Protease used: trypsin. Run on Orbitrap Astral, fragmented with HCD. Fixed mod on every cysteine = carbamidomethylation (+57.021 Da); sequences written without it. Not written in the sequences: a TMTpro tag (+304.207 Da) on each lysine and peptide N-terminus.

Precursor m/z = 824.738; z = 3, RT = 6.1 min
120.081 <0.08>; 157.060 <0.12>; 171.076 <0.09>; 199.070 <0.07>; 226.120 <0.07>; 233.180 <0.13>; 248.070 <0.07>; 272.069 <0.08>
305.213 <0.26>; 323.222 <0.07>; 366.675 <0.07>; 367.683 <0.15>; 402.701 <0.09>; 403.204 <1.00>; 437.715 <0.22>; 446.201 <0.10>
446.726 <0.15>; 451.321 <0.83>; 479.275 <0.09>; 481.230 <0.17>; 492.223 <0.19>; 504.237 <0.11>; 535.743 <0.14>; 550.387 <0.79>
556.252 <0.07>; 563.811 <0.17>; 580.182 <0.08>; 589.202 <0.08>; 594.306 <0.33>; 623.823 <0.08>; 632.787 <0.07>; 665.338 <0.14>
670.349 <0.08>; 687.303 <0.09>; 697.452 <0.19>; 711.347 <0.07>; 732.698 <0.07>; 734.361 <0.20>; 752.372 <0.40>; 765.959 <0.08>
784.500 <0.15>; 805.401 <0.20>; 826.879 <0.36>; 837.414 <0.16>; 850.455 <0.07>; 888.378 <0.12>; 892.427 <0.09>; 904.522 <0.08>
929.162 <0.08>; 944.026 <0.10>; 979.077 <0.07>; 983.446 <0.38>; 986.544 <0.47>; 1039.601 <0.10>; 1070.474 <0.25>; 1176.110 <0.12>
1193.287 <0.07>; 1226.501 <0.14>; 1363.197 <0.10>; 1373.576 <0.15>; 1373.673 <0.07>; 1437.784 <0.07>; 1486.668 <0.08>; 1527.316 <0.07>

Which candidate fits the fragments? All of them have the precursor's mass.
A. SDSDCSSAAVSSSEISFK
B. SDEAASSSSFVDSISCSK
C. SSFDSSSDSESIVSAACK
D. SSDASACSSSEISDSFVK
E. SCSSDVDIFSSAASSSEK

Option D. Matched b and y ions by option: 2 for A, 1 for B, 2 for C, 13 for D and 1 for E.

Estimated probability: 0.99
Explained peaks: imm. F 120.081 | int(CS) 248.070 | tag ion 305.213 | y_1 451.321 | b_2 479.275 | y_2 550.387 | b_3 594.306 | b_4 665.338 | y_3 697.452 | b_5-H2O 734.361 | b_5 752.372 | y_4 784.500 | b_6-H2O 805.401 | b_7 983.446 | y_6 986.544 | b_8 1070.474 | b_11 1373.576 | b_12 1486.668